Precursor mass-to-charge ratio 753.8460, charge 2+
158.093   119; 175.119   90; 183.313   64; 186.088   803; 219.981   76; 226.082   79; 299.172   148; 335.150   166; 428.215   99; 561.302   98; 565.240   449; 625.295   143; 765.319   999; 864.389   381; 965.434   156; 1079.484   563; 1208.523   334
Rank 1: [Carbamidomethyl]-AGLENTVAETEC[Carbamidomethyl]R [moderate, 75%]
Neutral mass: 1505.677 Da
Fragment assignments:
175.119,y1
335.150,y2
565.240,y4
765.319,y6
864.389,y7
965.434,y8
1079.484,y9
1208.523,y10
186.088,b2
299.172,b3
428.215,b4
625.295,b6-18
158.093,a2

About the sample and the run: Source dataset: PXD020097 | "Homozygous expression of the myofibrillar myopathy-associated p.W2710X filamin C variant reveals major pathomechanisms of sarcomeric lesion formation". The origin of the sample is Mus musculus. Experimental condition: material: soleus muscle fiber sarcoplasm, laser-microdissected; extract: tryptic digest. Proteins were cut into peptides with trypsin. Note that the instrument was Q Exactive.